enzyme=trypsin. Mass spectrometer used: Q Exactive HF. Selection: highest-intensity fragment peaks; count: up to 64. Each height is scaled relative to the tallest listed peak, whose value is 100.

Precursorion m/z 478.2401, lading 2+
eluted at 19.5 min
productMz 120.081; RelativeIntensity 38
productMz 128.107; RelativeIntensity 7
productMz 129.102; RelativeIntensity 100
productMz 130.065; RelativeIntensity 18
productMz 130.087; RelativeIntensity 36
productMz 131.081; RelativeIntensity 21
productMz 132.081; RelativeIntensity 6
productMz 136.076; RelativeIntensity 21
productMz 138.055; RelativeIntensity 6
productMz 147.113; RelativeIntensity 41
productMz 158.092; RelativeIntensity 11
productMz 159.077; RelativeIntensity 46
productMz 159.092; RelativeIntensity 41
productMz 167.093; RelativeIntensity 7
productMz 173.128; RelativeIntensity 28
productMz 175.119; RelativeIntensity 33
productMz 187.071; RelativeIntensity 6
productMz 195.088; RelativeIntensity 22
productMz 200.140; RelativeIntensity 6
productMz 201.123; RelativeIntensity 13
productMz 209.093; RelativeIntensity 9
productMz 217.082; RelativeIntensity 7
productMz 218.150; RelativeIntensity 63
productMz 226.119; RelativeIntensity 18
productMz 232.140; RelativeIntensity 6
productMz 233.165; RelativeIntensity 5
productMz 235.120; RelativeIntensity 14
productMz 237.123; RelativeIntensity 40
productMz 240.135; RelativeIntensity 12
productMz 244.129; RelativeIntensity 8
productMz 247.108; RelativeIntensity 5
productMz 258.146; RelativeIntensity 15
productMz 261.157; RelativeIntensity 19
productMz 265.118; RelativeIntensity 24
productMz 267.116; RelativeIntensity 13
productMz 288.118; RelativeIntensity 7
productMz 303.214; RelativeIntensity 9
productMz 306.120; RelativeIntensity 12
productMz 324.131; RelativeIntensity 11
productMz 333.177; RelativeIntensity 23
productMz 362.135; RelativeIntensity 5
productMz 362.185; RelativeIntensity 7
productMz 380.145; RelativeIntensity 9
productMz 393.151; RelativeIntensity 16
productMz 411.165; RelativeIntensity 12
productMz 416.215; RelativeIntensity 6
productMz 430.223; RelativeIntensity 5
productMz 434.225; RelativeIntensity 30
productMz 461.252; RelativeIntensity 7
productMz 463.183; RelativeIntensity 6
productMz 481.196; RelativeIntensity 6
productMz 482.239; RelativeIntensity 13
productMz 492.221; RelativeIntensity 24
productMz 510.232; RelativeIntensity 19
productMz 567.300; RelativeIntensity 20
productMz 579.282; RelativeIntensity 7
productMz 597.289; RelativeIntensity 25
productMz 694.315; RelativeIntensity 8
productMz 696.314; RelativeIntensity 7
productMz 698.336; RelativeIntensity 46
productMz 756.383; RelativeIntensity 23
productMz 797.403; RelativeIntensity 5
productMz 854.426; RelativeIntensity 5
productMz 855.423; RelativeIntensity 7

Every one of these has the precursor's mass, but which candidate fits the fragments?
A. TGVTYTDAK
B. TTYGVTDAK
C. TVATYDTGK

A

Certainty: 0.99
Annotated peaks: y1-H2O (129.102), y1-NH3 (130.087), a2 (131.081), Imm-Y (136.076), y1 (147.113), b2 (159.077), y2-H2O (200.140), y2-NH3 (201.123), y2 (218.150), b3-H2O (240.135), b3 (258.146), int(TDA) (288.118), y3 (333.177), int(YTD-H2O) (362.135), int(YTD) (380.145), y4-H2O (416.215), y4 (434.225), int(TYTD) (481.196), y5-H2O (579.282), y5 (597.289), y6 (698.336), y7 (797.403), y8 (854.426)
Likely co-fragmented peptide: HGESVWNK, 2+, precursor 478.73. Ions: b2 (195.088), y2 (261.157), b3 (324.131), b4 (411.165), b5 (510.232), b6 (696.314)